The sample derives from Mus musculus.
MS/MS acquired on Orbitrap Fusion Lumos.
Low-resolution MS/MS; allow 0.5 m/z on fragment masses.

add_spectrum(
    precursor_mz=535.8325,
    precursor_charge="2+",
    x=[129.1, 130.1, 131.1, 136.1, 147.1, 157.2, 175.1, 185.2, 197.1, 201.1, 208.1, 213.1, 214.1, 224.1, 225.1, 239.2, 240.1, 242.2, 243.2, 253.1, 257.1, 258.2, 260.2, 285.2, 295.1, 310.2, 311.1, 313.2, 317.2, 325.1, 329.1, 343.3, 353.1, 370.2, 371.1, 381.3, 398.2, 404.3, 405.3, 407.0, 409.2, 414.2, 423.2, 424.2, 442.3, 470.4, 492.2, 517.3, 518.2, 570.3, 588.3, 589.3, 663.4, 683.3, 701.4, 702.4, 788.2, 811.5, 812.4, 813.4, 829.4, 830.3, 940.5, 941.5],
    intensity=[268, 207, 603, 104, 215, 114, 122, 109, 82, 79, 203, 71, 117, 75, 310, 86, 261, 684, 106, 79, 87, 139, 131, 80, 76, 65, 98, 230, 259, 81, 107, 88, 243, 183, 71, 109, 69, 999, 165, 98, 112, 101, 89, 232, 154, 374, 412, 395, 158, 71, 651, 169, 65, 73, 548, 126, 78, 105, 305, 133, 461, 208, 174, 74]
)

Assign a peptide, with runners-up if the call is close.
IQQLAISGLK [high, 90%]

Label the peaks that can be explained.
129.1 y1-H2O; 147.1 y1; 214.1 a2; 224.1 b2-H2O; 225.1 b2-NH3; 242.2 b2 or y2-H2O; 260.2 y2; 295.1 y6++; 317.2 y3; 353.1 b3-NH3; 370.2 b3; 404.3 y4; 405.3 y4 isotope; 517.3 y5; 518.2 y5 isotope; 570.3 y6-H2O; 588.3 y6; 589.3 y6 isotope; 683.3 y7-H2O; 701.4 y7; 702.4 y7 isotope; 811.5 b8 or y8-H2O; 829.4 y8; 830.3 y8 isotope; 940.5 y9-NH3; 941.5 y9-NH3 isotope